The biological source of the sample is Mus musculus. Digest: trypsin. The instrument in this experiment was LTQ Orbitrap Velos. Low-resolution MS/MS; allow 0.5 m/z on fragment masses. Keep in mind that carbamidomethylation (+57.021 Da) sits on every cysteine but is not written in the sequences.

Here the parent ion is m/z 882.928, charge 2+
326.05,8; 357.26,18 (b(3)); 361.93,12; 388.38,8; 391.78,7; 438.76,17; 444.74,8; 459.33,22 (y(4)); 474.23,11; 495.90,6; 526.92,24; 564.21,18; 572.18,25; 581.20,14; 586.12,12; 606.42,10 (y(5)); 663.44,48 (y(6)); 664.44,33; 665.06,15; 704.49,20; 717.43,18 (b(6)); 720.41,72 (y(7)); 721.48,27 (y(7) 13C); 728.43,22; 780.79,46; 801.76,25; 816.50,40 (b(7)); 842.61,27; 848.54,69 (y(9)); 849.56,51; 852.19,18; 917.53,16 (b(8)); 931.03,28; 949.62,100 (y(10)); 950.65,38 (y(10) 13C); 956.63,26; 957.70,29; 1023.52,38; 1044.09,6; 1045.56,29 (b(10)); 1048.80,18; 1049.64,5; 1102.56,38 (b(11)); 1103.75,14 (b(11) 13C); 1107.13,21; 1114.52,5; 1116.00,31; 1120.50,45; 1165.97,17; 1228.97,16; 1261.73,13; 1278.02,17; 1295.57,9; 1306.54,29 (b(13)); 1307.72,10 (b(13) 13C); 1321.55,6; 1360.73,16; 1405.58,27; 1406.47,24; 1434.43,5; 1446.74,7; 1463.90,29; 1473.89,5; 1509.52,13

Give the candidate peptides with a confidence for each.
(+42.01)-AGWSCLVTGAGGFVGQR [secure, 99%]

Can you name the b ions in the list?
b3, b6, b7, b8, b10, b11 and b13.